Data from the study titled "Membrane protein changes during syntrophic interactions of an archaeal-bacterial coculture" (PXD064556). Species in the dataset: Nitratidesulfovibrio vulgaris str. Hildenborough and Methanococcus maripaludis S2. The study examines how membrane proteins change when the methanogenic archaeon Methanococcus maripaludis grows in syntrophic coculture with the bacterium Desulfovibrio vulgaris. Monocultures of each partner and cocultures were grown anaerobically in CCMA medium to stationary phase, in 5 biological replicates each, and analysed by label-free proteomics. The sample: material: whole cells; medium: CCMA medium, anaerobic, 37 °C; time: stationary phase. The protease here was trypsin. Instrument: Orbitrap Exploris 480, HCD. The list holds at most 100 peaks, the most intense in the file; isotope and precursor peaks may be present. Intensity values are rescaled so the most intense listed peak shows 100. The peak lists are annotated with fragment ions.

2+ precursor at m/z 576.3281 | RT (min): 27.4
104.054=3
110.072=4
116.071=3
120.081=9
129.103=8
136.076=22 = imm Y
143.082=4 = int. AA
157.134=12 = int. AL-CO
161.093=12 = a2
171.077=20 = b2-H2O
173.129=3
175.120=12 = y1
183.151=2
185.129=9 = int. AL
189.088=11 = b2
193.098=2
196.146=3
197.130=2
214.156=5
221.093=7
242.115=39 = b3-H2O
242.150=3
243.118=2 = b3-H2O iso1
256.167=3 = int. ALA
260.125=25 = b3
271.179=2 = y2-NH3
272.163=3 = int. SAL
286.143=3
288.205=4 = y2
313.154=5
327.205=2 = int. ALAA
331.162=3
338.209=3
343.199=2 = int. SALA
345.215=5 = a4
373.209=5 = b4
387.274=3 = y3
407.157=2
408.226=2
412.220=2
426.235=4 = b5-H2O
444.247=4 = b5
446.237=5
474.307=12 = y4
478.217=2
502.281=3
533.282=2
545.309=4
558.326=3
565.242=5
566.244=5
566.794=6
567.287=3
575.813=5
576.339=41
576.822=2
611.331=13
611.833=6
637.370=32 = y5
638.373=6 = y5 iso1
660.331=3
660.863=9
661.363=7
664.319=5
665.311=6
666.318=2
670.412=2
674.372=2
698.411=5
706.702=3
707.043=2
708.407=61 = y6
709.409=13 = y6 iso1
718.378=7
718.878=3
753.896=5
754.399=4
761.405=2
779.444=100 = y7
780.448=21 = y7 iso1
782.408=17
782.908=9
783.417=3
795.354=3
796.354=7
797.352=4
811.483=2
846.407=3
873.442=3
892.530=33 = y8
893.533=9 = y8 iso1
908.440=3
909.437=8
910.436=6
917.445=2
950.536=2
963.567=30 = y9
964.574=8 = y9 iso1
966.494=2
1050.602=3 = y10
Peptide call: TSALAAYSVIR (near certain)
Modifications: none; Elemental formula: C51H86N14O16; Precursor error: +6.1 ppm; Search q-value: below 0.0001; From protein: L-aspartate dehydrogenase (nadX, Q6LZ92); Location: 244-254; Organism: Methanococcus maripaludis; Observed mass: 1150.642 Da; Order taken from the database: none